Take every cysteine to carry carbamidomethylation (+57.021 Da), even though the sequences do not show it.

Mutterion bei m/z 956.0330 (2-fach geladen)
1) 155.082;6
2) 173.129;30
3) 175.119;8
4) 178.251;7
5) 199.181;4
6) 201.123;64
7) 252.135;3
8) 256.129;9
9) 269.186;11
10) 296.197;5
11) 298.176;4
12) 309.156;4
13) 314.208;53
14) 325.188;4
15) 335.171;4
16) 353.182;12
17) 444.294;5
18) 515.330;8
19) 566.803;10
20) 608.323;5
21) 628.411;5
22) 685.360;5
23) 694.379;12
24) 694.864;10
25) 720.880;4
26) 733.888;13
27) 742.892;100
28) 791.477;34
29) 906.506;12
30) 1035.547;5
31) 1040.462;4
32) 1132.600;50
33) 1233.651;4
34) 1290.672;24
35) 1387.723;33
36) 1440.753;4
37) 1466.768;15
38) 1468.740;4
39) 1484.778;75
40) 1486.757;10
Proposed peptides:
- SLLLPPGTPEDYIAGLVR - 99%
Explained intensity: 87%
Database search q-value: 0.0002
Residues whose order the peaks leave open: S1-L2, G15-V17
What each peak is:
1) 155.082;6 int PG
2) 173.129;30 a2+
3) 175.119;8 y1+
4) 178.251;7 ?
5) 199.181;4 ?
6) 201.123;64 b2+
7) 252.135;3 int PPG
8) 256.129;9 int PGT
9) 269.186;11 ?
10) 296.197;5 b3-H2O+
11) 298.176;4 ?
12) 309.156;4 ?
13) 314.208;53 b3+
14) 325.188;4 ?
15) 335.171;4 ?
16) 353.182;12 int PPGT
17) 444.294;5 y4+
18) 515.330;8 y5+
19) 566.803;10 y10++
20) 608.323;5 y11-H2O++
21) 628.411;5 y6+
22) 685.360;5 y13-H2O++
23) 694.379;12 ?
24) 694.864;10 ?
25) 720.880;4 ?
26) 733.888;13 y14-H2O++
27) 742.892;100 y14++
28) 791.477;34 y7+
29) 906.506;12 y8+
30) 1035.547;5 y9+
31) 1040.462;4 ?
32) 1132.600;50 y10+
33) 1233.651;4 y11+
34) 1290.672;24 y12+
35) 1387.723;33 y13+
36) 1440.753;4 ?
37) 1466.768;15 y14-H2O+
38) 1468.740;4 ?
39) 1484.778;75 y14+
40) 1486.757;10 ?

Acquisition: Sample origin: Moorella thermoacetica ATCC 39073. Recorded for this sample: strain: ATCC 39073. The enzyme used for digestion was trypsin. Instrument = Orbitrap Fusion Lumos; fragmentation = HCD.